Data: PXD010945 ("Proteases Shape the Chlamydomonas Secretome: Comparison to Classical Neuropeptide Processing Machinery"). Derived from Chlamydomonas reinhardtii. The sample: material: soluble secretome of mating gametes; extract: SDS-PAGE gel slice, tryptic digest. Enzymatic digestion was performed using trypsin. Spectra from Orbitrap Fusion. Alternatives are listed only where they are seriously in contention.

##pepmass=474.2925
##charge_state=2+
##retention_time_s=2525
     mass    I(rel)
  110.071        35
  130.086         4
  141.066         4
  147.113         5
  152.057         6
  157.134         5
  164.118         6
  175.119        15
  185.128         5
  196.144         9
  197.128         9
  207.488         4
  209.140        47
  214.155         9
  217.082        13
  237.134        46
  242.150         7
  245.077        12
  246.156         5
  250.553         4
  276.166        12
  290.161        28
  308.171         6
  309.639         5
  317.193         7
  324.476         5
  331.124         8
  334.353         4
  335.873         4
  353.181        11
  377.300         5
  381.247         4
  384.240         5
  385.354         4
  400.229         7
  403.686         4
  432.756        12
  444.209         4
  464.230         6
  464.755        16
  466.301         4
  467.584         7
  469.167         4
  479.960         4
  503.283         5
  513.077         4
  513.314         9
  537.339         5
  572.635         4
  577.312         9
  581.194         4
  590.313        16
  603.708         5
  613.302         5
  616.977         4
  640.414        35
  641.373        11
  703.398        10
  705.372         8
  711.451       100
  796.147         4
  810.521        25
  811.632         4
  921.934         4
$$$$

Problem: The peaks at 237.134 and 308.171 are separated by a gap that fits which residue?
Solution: The step is 71.037; alanine (A) has residue mass 71.037 and matches it.

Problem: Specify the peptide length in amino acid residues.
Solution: The peptide is 9 residues long.

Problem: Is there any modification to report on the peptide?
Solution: The answer is no.

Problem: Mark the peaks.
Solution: 175.119 y1 +R, 246.156 y2 +A, 317.193 y3 +A, 640.414 y6 +PIL, 711.451 y7 +A, 810.521 y8 +V, 237.134 b2 +HV, 308.171 b3 +A, 290.161 b3-H2O, 209.140 a2, 157.134 int(LA-CO), 185.128 int(LA), 381.247 int(VAPI), 466.301 int(PILAA), 110.071 immonium H

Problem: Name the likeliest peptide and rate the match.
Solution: HVAPILAAR
Match probability: 99%
Other candidates: none

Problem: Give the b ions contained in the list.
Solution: b2 and b3.

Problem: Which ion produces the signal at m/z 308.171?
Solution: That's b3 at m/z 308.171, in other words the first 3 residues (HVA), charge 1+.

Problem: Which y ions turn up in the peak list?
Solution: y1, y2, y3, y6, y7 and y8.

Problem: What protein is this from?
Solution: SET domain-containing protein (CHLRE_09g393728v5, A0A2K3DEE8), residues 151 to 159.